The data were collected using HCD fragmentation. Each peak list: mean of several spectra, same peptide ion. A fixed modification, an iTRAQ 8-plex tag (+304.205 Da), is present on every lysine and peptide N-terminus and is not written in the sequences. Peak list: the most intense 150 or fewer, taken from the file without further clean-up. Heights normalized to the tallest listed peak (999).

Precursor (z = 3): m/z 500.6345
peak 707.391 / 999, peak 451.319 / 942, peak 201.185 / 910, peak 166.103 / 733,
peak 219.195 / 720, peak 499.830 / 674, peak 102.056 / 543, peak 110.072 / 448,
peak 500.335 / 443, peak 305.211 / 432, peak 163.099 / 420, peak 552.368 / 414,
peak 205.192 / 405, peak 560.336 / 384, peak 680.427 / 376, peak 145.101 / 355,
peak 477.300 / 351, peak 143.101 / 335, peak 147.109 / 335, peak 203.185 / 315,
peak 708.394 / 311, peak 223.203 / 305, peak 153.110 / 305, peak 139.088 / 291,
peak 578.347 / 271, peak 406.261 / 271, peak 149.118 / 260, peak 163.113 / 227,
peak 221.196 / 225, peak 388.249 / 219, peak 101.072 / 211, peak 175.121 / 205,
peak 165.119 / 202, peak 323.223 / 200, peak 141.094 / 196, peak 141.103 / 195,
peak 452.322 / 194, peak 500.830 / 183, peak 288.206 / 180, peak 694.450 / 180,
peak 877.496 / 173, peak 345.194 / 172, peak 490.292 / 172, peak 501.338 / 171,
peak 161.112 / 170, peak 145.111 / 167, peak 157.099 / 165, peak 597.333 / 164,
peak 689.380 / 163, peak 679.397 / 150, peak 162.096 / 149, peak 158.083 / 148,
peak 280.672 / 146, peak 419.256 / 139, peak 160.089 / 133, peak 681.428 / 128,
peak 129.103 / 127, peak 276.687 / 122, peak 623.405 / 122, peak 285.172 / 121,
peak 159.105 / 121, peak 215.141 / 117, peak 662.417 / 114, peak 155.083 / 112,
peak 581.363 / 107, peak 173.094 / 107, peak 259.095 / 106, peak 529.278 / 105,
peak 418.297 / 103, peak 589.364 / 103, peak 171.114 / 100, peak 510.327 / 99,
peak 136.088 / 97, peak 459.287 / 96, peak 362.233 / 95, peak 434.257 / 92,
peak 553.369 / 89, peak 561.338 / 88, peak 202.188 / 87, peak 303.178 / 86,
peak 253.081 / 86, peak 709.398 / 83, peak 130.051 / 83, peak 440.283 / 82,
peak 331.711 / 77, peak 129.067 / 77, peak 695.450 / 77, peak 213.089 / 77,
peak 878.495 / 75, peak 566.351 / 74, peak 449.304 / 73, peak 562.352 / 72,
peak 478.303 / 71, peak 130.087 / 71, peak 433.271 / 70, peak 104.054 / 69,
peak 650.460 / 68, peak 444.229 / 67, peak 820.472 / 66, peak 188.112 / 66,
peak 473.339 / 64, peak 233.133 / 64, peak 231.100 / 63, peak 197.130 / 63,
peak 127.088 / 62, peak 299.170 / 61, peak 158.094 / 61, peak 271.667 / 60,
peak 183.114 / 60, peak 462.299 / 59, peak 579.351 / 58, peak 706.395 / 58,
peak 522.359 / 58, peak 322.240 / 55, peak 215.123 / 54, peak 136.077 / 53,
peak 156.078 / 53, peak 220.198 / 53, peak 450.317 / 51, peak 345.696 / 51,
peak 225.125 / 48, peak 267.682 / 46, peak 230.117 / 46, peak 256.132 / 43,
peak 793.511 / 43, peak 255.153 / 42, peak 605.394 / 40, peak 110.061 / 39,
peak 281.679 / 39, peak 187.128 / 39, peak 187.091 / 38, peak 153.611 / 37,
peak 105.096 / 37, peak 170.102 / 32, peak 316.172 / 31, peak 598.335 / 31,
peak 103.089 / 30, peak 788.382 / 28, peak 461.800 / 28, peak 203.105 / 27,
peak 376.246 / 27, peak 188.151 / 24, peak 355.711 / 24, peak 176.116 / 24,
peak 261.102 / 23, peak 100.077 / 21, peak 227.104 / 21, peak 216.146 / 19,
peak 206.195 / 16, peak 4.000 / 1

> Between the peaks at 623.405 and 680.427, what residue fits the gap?
The gap comes to 57.022. The residue that fits is glycine (G), residue mass 57.021.

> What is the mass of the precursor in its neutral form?
By the relation M = (m/z − 1.00728) × 3, M is 1498.882 Da.

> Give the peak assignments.
451.319 [y1 +K], 552.368 [y2 +T], 276.687 [y2++], 623.405 [y3 +A], 680.427 [y4 +G], 793.511 [y5 +L], 406.261 [b1 +T], 477.300 [b2 +A], 578.347 [b3 +T], 707.391 [b4 +E], 820.472 [b5 +L], 877.496 [b6 +G], 267.682 [y2-H2O++], 605.394 [y3-H2O], 662.417 [y4-H2O], 331.711 [y4-H2O++], 459.287 [b2-H2O], 560.336 [b3-H2O], 689.380 [b4-H2O], 449.304 [a2], 679.397 [a4], 230.117 [internal GAT], 102.056 [E immonium], 305.211 [intact tag], 452.322 [y1 iso1], 478.303 [b2 iso1], 553.369 [y2 iso1], 561.338 [b3-H2O iso1], 579.351 [b3 iso1], 681.428 [y4 iso1], 708.394 [b4 iso1], 709.398 [b4 iso2], 878.495 [b6 iso1]

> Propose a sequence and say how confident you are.
1. TATELGATK - very strong, 99%

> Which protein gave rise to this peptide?
tRNA-cytidine(32) 2-sulfurtransferase (ttcA, P76055), residues 136 to 144.

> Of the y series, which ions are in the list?
y1, y2, y3, y4 and y5.

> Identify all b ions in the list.
b1, b2, b3, b4, b5 and b6.